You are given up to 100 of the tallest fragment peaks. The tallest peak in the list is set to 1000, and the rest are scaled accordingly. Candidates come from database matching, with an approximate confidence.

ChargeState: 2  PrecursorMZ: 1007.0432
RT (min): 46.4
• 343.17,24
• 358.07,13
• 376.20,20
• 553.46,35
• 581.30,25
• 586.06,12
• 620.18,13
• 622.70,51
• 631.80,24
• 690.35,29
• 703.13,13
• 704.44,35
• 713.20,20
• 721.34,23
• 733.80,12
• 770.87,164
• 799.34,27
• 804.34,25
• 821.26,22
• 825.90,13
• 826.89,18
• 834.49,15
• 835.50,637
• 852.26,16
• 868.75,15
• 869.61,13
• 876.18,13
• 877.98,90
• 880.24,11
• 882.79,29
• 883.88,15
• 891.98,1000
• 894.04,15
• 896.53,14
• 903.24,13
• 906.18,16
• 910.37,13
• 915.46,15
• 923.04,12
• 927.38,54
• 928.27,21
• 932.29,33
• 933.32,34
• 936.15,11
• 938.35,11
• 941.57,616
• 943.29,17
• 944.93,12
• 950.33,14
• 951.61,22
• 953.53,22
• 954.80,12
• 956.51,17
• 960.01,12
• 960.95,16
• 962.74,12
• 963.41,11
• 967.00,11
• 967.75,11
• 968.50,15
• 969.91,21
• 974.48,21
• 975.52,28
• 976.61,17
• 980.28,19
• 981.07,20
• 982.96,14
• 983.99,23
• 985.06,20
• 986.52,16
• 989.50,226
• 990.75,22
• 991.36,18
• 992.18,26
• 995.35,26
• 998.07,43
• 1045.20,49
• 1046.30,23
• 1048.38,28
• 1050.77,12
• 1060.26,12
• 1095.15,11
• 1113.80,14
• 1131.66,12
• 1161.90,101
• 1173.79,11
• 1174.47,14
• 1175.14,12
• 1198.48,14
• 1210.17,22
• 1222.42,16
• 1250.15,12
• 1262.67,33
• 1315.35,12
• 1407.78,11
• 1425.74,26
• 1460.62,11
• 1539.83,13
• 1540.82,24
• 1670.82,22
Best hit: [+229.1629]-IPIHNEDITYDELVL, 0.99
Mods: a TMT 6/10/11-plex tag on the N-terminus
Explained intensity: 61%
Backbone bonds with an ion: 13 of 14
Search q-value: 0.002
Protein match: Protein TFG (TFG, Q92734)
Species: Homo sapiens
Observed mass: 2012.072 Da
Stretches of unproven order: P2-I3
Peak annotations:
1670.82	y14
343.17	b1
553.46	b3
690.35	b4
804.34	b5
933.32	b6
1048.38	b7
1161.90	b8
1262.67	b9
1425.74	b10
1540.82	b11
770.87	b11++
835.50	b12++
891.98	b13++
941.57	b14++
998.07	prec-H2O++

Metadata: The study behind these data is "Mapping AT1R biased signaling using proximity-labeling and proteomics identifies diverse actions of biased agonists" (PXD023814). Organism: Homo sapiens. Recorded for this sample: material: cells (streptavidin-enriched proximity-labeled proteins); genotype: doxycycline-inducible AT1R-APEX overexpression; extract: biotin-streptavidin enrichment; method: TMT multiplexed labeling, Orbitrap. Digest: trypsin. Fragmentation type: CID. Fragment masses are of low resolution, good to about 0.5 m/z.